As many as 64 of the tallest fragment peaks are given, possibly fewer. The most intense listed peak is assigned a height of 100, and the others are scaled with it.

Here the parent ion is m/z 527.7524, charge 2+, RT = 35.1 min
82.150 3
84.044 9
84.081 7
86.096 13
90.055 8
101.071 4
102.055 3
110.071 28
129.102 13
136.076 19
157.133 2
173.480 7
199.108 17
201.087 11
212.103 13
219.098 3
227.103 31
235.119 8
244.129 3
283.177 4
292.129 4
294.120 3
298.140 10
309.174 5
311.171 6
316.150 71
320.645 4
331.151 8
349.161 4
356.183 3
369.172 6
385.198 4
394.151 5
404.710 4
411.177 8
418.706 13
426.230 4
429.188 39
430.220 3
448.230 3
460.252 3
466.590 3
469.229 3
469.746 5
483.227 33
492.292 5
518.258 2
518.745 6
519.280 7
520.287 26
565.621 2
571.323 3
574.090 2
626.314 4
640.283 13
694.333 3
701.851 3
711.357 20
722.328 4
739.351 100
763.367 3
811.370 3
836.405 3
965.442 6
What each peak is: 90.055 is y(1) +A, 219.098 is y(2) +E, 316.150 is y(3) +P, 626.314 is y(6) +PNV, 763.367 is y(7) +H, 292.129 is b(2) +YQ, 429.188 is b(3) +H, 640.283 is b(5) +PN, 320.645 is b(5)(2+), 739.351 is b(6) +V, 836.405 is b(7) +P, 418.706 is b(7)(2+), 965.442 is b(8) +E, 483.227 is b(8)(2+), 201.087 is y(2)-H2O, 298.140 is y(3)-H2O, 411.177 is b(3)-H2O, 722.328 is b(6)-NH3, 711.357 is a(6), 518.745 is precursor-H2O(2+), 199.108 is int(PE-CO), 212.103 is int(PN), 227.103 is int(PE), 235.119 is int(HP), 311.171 is int(PNV), 349.161 is int(HPN), 448.230 is int(HPNV), 84.044 is immonium E-H2O, 101.071 is immonium Q, 102.055 is immonium E, 110.071 is immonium H, 136.076 is immonium Y
Rank 1: YQHPNVPEA - 0.99
Modifications: none; Formula: C47H67N13O15; Error: +2.2 ppm; Backbone bonds with an ion: 6 of 8; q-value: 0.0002; From protein: Midasin (MDN1, Q9NU22); Precursor neutral mass: 1053.490 Da; Order not fixed by the main ion series: Y1-Q2, P4-N5

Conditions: Biological source: Homo sapiens. Conditions of this sample: run type: fraction series; strain: SK-N-MC expressing HLA-A*02:01; material: cells; health: Ewing sarcoma; treatment: interferon gamma; dose: 100 IU/mL; time: 24 h; extract: HLA class I peptides (bb7.2 immunoprecipitation); fraction: 1. The peptides were analyzed without enzymatic digestion. The spectra come from Orbitrap Fusion, and fragmentation was by HCD.